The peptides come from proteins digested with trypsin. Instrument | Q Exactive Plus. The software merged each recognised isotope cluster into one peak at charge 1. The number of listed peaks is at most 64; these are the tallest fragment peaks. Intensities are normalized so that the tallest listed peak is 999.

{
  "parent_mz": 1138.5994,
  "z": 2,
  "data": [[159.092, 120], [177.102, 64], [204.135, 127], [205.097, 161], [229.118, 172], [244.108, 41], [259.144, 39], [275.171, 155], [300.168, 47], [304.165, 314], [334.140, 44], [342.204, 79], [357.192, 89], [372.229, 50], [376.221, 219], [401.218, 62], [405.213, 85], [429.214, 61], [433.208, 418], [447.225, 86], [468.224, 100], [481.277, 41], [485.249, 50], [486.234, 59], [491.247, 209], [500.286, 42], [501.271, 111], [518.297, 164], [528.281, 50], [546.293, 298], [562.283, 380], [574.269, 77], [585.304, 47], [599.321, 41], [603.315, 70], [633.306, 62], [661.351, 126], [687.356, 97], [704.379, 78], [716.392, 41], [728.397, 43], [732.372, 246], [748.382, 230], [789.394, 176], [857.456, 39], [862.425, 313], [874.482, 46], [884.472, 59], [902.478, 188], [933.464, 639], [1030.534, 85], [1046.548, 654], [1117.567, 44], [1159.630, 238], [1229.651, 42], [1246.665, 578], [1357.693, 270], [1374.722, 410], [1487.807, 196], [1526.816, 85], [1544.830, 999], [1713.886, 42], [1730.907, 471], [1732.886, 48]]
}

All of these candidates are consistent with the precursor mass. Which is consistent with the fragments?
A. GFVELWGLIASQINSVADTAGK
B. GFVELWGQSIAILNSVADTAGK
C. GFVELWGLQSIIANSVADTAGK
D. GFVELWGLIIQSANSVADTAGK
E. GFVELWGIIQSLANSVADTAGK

The answer is GFVELWGLQSIIANSVADTAGK, option C. The counts of b and y ions that match are 19 for A, 19 for B, 25 for C, 20 for D and 21 for E.

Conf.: firm
Ions assigned: 1544.830: y16 | 1046.548: y11 | 933.464: y10 | 1246.665: y13 | 1730.907: y17 | 433.208: b4 | 1374.722: y14 | 562.283: y6 | 304.165: b3 | 862.425: y9 | 546.293: b5 | 1357.693: y14-NH3 | 732.372: b6 | 1159.630: y12 | 748.382: y8 | 376.221: y4 | 491.247: y5 | 1487.807: y15 | 902.478: b8 | 789.394: b7 | 229.118: internal VE | 518.297: a5 | 205.097: b2 | 275.171: y3 | 204.135: y2 | 661.351: y7 | 159.092: W immonium | 357.192: internal LWG | 1526.816: y16-H2O | 1030.534: b9 | 405.213: a4 | 342.204: internal VEL | 704.379: a6 | 177.102: a2 | 429.214: internal ELW | 486.234: internal ELWG | 884.472: b8-H2O | 485.249: internal WGLQ | 528.281: b5-H2O | 300.168: internal LW | 874.482: a8 | 1117.567: b10 | 1713.886: y17-NH3 | 244.108: internal WG